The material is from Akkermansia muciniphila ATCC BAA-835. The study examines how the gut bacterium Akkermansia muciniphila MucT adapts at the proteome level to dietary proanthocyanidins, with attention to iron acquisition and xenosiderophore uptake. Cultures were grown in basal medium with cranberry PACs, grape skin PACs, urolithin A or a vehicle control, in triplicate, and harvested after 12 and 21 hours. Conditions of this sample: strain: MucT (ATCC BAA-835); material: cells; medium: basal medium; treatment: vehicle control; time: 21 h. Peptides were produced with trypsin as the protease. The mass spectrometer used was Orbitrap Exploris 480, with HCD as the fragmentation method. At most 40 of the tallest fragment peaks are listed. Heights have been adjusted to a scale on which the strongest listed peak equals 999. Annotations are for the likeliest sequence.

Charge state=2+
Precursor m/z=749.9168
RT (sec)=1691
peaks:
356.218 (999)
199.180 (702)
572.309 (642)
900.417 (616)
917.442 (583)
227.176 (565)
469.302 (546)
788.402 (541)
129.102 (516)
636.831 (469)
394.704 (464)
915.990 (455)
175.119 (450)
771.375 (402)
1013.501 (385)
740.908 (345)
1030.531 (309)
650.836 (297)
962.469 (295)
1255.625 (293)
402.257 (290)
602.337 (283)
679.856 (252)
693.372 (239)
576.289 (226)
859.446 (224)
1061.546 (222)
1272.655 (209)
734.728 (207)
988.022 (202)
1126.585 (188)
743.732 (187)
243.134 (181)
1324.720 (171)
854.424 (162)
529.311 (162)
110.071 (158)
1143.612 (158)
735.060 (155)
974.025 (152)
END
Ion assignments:
y1	175.119
a2	199.180
b2	227.176
IE internal	243.134
b3	356.218
y7 2+	394.704
y3	402.257
b4	469.302
y10 2+	572.309
y5	602.337
y11 2+	636.831
y12 2+	693.372
parent-H2O 2+	740.908
y7-NH3	771.375
y7	788.402
y8-NH3	900.417
y8	917.442
y9-NH3	1013.501
y9	1030.531
y10-NH3	1126.585
y10	1143.612
y11-NH3	1255.625
y11	1272.655
b12	1324.720
Top candidate: LIELIEGEAERAR (confident)
Calculated mass: 1497.8151 Da | Precursor mass error: +2.6 ppm | Intensity explained: 72% | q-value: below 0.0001 | Source protein: Polyphosphate kinase (ppk, B2UQN5) | Protein positions: 506-518 | Neutral mass: 1497.819 Da | Stretches of unproven order: G7-E8, A9-E10, R11-A12